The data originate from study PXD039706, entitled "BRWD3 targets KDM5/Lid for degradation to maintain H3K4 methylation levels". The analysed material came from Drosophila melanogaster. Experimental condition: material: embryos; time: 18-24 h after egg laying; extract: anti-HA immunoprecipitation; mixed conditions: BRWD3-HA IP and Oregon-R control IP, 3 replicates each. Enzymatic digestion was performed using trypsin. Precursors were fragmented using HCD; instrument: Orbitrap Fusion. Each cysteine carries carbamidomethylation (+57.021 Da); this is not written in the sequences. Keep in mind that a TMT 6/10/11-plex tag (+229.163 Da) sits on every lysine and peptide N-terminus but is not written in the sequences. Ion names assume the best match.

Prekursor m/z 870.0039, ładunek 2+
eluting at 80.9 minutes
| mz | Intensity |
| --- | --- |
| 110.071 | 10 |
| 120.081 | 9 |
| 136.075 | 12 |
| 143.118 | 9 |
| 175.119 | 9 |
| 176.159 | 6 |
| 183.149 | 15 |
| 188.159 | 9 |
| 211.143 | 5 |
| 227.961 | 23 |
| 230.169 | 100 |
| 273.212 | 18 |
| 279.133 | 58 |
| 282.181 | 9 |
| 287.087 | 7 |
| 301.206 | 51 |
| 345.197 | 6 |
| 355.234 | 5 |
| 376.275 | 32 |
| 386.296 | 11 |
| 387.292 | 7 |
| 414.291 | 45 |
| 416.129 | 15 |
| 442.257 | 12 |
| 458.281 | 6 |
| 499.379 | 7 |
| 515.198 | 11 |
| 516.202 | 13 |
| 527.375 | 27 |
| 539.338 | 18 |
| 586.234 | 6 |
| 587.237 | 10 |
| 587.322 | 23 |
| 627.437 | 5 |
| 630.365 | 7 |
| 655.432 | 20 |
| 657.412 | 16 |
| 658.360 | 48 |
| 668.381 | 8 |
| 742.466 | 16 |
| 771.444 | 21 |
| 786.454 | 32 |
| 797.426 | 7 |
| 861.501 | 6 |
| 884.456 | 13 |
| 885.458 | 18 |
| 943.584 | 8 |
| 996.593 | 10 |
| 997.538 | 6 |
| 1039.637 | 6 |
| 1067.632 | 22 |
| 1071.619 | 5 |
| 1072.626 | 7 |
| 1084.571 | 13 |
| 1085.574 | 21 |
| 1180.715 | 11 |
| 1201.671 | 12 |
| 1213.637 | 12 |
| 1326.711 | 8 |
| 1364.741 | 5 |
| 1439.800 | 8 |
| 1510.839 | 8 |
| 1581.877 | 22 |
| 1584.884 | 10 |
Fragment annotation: 376.275: y1 +K; 539.338: y2 +Y; 668.381: y3 +E; 797.426: y4 +E; 884.456: y5 +S; 997.538: y6 +L; 1084.571: y7 +S; 301.206: b1 +A; 414.291: b2 +L; 527.375: b3 +L; 655.432: b4 +Q; 742.466: b5 +S; 1071.619: b8 +LSE; 273.212: a1; 386.296: a2; 499.379: a3; 627.437: a4; 355.234: internal LLQ; 136.075: immonium Y; 230.169: intact tag
Putative peptide: ALLQSLSEEYK
Probability correct: 99%
Chemical formula: C73[13C]8H133N15[15N]2O24; Precursor error: +0.8 ppm; Matched intensity: 41%; Species: Drosophila melanogaster